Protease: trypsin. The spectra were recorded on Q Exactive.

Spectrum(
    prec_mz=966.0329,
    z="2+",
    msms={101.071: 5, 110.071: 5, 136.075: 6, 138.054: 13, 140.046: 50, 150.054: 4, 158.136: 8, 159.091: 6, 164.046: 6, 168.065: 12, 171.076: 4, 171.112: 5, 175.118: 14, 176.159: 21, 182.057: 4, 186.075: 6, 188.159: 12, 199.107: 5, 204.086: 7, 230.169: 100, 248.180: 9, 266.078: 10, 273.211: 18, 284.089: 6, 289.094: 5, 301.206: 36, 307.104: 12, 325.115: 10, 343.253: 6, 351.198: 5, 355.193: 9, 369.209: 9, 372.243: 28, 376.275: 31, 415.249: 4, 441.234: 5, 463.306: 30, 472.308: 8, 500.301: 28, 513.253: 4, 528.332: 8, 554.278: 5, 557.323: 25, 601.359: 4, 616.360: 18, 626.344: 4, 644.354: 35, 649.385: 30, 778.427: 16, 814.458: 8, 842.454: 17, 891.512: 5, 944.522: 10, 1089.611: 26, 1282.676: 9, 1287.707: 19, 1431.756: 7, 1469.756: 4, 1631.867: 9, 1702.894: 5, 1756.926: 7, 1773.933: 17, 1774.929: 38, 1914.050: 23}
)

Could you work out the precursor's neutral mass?
The expression (m/z − 1.00728) × 2 evaluates to 1930.051 Da.

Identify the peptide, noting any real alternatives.
[TMT6plex]-AAQGSPTPTIEWSK[TMT6plex], probability 0.99

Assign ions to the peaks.
- 101.071: immonium Q
- 159.091: immonium W
- 171.112: internal PT-28
- 199.107: internal PT
- 230.169: intact tag
- 273.211: a1
- 301.206: b1
- 372.243: b2
- 376.275: y1
- 441.234: internal PTIE
- 463.306: y2
- 472.308: a3
- 500.301: b3
- 557.323: b4
- 616.360: a5
- 626.344: b5-18
- 644.354: b5
- 649.385: y3
- 778.427: y4
- 814.458: a7
- 842.454: b7
- 891.512: y5
- 1089.611: y7
- 1282.676: b11
- 1287.707: y9
- 1431.756: y11

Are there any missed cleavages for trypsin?
None present.